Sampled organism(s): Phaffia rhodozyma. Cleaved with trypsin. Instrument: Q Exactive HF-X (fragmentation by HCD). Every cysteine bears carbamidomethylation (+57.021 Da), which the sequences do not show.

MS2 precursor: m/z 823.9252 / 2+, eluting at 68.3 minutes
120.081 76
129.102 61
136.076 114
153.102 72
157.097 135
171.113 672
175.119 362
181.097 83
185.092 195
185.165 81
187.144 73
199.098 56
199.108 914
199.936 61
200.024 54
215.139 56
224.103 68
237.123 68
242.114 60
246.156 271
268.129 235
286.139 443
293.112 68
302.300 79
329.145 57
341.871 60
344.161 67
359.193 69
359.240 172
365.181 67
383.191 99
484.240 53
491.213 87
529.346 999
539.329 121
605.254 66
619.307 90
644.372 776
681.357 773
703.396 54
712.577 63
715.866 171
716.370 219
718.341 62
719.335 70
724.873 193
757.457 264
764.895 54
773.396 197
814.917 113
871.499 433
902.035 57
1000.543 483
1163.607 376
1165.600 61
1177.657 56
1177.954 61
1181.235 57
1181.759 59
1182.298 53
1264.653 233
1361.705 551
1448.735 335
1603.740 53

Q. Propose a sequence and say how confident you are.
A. TPSPTYENLN[Deamidated]GIIAR 99%

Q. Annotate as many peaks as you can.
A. 175.119: y1; 246.156: y2; 359.240: y3; 529.346: y5; 644.372: y6; 757.457: y7; 871.499: y8; 1000.543: y9; 1163.607: y10; 1264.653: y11; 1361.705: y12; 681.357: y12^2+; 1448.735: y13; 724.873: y13^2+; 773.396: y14^2+; 199.108: b2; 286.139: b3; 383.191: b4; 484.240: b5; 715.866: y13-18^2+; 181.097: b2-18; 268.129: b3-18; 365.181: b4-18; 171.113: a2; 814.917: prec-18^2+; 157.097: PS-28 internal; 185.092: PS internal; 293.112: YE internal; 491.213: PTYE internal; 605.254: PTYEN internal; 718.341: PTYENL internal; 136.076: imm(Y); 716.370: y13-18^2+ M+1

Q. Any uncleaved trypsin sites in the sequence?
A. Zero.

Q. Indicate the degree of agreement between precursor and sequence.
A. Using the theoretical m/z of 823.9229, one obtains an error of +2.9 ppm.

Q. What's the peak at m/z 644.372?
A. The peak at m/z 644.372 is assigned to y6, which represents the last 6 residues (NGIIAR), charge 1+.

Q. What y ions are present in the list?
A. y1, y2, y3, y5, y6, y7, y8, y9, y10, y11, y12, y13 and y14.